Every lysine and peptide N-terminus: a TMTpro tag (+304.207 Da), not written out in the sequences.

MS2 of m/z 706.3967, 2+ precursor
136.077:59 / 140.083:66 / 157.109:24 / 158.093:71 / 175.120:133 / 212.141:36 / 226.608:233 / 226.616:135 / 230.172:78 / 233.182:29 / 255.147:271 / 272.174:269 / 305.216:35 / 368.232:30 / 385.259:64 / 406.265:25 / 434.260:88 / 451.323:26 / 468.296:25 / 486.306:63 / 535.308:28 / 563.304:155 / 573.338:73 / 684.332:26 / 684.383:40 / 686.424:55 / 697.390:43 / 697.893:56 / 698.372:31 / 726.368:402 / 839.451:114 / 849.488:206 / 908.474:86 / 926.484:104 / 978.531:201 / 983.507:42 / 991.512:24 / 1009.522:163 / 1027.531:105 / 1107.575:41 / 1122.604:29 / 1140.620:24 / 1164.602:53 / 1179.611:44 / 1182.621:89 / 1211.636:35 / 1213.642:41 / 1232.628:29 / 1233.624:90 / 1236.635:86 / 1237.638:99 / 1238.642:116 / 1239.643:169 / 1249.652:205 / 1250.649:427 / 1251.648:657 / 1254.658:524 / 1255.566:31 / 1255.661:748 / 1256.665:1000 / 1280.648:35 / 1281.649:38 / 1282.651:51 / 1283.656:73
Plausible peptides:
* EEYISTLPR | 0.99
Formula: C57[13C]7H103N13[15N]2O20
Monoisotopic mass: 1410.7679 Da
Backbone bonds with an ion: 8 of 8
Source protein: Rho GTPase-activating protein 5 (Arhgap5, P97393)
Taxon: Mus musculus
Measured neutral mass: 1410.779 Da
Identified fragments:
175.120	y1
272.174	y2
385.259	y3
486.306	y4
573.338	y5
686.424	y6
849.488	y7
978.531	y8
434.260	b1
563.304	b2
726.368	b3
839.451	b4
926.484	b5
1027.531	b6
1140.620	b7
157.109	y1-H2O
158.093	y1-NH3
255.147	y2-NH3
368.232	y3-NH3
468.296	y4-H2O
908.474	b5-H2O
1009.522	b6-H2O
1122.604	b7-H2O
406.265	a1
535.308	a2
698.372	a3
697.390	precursor-H2O^2+
136.077	imm Y
305.216	whole tag
697.893	precursor-H2O^2+ iso1

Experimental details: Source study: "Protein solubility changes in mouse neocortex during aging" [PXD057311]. The specimen is from Mus musculus. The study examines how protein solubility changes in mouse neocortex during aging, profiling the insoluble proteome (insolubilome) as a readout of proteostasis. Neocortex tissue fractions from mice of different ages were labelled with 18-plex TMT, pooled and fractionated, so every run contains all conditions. Neocortex tissue fractions run on short gels, in-gel trypsin digestion, TMT 18-plex labelling, pooling, basic pH reverse phase fractionation, nano C18 LC-MS/MS (90 min gradient) in data-dependent HCD mode on an Orbitrap. enzyme=trypsin. Instrument used: Orbitrap Exploris 480. Fragmentation used: HCD.